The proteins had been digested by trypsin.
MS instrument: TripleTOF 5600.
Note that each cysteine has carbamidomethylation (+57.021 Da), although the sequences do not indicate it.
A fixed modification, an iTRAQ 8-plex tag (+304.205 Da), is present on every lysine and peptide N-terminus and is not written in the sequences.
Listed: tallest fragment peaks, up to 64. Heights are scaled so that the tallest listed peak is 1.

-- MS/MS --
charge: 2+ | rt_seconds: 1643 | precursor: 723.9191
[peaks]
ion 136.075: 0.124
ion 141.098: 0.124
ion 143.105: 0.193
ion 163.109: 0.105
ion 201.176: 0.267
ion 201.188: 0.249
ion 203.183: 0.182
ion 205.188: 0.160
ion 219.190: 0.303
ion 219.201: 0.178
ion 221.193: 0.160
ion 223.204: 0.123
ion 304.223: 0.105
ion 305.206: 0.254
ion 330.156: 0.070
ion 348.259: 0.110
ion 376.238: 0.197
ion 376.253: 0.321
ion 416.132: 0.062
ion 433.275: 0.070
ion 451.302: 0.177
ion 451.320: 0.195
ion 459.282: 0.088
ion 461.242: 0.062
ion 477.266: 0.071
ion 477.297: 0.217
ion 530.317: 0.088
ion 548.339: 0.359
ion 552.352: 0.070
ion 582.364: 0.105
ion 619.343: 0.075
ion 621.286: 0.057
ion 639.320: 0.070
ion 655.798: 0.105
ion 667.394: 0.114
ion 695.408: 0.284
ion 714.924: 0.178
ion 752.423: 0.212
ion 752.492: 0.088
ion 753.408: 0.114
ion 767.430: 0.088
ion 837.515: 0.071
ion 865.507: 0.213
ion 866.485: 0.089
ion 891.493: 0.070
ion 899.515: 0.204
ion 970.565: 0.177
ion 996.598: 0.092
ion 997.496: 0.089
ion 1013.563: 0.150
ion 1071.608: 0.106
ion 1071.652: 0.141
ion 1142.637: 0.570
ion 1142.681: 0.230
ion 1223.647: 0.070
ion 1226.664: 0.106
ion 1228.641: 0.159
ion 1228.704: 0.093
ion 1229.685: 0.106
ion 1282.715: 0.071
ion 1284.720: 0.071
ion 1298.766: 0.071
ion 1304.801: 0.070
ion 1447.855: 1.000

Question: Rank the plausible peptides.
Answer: ATAFGLMK 0.99

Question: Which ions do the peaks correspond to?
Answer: 348.26: a1; 376.25: b1; 451.32: y1; 459.28: b2-H2O; 477.27: y6-NH3^2; 477.30: b2; 530.32: b3-H2O; 548.34: b3; 582.36: y2; 695.41: b4; 714.92: precursor-H2O^2; 752.42: b5; 837.52: a6; 865.51: b6; 899.52: y5; 970.57: y6; 1071.61: y7